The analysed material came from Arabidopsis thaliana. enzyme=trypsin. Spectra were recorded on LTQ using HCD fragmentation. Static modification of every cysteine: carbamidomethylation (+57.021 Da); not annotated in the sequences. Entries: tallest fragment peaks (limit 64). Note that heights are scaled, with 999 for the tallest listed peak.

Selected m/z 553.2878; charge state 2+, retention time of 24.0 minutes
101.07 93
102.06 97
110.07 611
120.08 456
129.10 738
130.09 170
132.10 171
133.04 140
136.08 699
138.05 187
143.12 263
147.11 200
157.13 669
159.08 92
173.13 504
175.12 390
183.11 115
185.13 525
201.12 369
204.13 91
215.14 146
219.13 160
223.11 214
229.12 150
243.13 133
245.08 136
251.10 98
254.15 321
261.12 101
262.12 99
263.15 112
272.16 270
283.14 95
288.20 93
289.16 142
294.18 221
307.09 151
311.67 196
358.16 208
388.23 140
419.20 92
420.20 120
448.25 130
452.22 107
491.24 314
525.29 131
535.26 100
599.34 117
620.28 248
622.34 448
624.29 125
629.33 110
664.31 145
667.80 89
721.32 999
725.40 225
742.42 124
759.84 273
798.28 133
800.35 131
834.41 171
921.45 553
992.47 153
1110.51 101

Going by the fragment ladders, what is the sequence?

The precursor is at m/z 553.2878, its charge is 2+, and its neutral mass is 1104.561 Da.

In the y series, reading runs from the C-terminus and begins at water plus a proton (19.018):
y1 175.12: +156.10 = R
y2 289.16: +114.04 = N
y3 420.20: +131.04 = M
y4 491.24: +71.04 = A
y5 620.28: +129.04 = E
y6 721.32: +101.04 = T
y7 834.41: +113.09 = L/I
y8 921.45: +87.04 = S
y9 992.47: +71.02 = A
Remaining mass between the last y ion and MH+: 113.10 = L/I

Beginning at a proton (1.007), read the b ions from the N-terminus:
b2 185.13: +184.12 = a gap that may be A + L/I (this step gives no order)
b3 272.16: +87.03 = S

The assignment is LASITEAMNR, and calculation gives its mass as 1104.560 Da. These steps cannot tell L from I.

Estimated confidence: confident, 99%
Peaks accounted for:
  102.06 immonium E
  157.13 a2
  175.12 y1
  185.13 b2
  254.15 b3-H2O
  272.16 b3
  289.16 y2
  420.20 y3
  452.22 y8-H2O^2+
  491.24 y4
  620.28 y5
  721.32 y6
  834.41 y7
  921.45 y8
  992.47 y9